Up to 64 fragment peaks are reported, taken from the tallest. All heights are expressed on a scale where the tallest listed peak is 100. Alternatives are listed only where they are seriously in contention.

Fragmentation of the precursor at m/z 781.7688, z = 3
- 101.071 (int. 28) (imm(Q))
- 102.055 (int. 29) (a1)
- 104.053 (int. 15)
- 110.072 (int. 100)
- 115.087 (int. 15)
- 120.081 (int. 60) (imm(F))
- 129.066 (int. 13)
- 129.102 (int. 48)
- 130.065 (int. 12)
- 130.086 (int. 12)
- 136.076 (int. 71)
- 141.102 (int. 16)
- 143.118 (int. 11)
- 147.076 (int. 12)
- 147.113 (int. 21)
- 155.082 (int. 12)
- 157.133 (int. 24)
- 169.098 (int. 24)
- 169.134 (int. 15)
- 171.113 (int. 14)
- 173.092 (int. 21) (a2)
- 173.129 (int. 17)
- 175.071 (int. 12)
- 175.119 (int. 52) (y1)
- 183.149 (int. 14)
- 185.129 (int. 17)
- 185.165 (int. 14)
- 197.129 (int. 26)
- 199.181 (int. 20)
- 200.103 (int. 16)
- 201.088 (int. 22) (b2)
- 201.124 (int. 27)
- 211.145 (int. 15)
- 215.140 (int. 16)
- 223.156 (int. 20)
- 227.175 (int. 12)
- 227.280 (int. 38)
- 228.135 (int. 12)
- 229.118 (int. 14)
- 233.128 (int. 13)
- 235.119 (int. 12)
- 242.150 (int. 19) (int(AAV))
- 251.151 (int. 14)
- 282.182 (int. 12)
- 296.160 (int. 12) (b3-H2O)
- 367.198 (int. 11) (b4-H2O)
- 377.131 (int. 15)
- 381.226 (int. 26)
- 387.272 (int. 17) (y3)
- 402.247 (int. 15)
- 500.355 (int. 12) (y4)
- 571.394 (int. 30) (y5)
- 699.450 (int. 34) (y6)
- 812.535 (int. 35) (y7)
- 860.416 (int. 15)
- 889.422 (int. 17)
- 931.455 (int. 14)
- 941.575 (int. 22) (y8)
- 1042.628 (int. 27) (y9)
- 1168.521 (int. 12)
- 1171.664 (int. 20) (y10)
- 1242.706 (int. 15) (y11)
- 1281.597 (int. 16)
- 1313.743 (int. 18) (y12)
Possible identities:
- EALAFEKAAVAAETELQALLVR	0.99
Mods: none
Formula: C105H175N27O33
Calculated mass: 2342.2846 Da
Intensity explained: 35%
Precursor neutral mass: 2342.285 Da

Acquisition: Proteins were digested with trypsin. The method of fragmentation was HCD.